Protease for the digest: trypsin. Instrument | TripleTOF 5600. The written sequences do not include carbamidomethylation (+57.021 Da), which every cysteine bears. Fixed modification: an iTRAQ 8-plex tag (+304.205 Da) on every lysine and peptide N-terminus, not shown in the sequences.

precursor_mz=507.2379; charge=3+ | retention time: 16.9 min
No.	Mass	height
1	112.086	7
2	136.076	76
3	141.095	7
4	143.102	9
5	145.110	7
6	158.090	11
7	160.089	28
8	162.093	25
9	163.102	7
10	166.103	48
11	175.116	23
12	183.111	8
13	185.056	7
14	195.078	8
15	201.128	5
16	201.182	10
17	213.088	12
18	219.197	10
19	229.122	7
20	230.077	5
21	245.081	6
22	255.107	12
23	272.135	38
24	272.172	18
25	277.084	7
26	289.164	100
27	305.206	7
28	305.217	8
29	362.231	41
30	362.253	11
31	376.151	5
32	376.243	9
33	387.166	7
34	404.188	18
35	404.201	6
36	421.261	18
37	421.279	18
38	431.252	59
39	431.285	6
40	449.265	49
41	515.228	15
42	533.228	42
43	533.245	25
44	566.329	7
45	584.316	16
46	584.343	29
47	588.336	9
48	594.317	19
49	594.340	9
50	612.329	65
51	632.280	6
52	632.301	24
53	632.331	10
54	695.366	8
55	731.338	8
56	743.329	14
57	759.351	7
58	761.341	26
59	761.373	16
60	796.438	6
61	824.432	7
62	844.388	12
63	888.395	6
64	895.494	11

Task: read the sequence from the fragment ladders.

A neutral mass of 1518.692 Da follows from the precursor at m/z 507.2379 with charge 3+.

Starting from water plus a proton (19.018), the y series reads from the C-terminus:
y1 175.116: +156.098 = R
y2 289.164: +114.048 = N
y3 404.188: +115.024 = D
y4 533.228: +129.040 = E
y5 632.301: +99.073 = V
y6 761.341: +129.040 = E
Subtracting the last y ion from MH+: 758.36 = a stretch that the mass alone does not identify

The b series is read from the N-terminus and starts from a proton (1.007):
b1 362.231: +361.224 = G with the terminal +304.21
b2 449.265: +87.034 = S
b3 612.329: +163.064 = Y
b4 759.351: +147.022 = M(+15.99)
b5 888.395: +129.044 = E

The matched sequence, GSYM(+15.99)EVEDNR, has a theoretical mass of 1518.693 Da.

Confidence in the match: 99%
Annotation: 112.086 = imm. R-NH3, 136.076 = imm. Y, 158.090 = y1-NH3, 175.116 = y1, 230.077 = internal-DN, 272.135 = y2-NH3, 277.084 = internal-M(+15.99)E, 289.164 = y2, 362.231 = b1, 376.151 = internal-M(+15.99)EV, 387.166 = y3-NH3, 404.188 = y3, 421.279 = a2, 431.252 = b2-H2O, 449.265 = b2, 515.228 = y4-H2O, 533.228 = y4, 584.343 = a3, 594.317 = b3-H2O, 612.329 = b3, 632.301 = y5, 695.366 = b4-CH4SO, 743.329 = y6-H2O, 759.351 = b4, 761.341 = y6, 888.395 = b5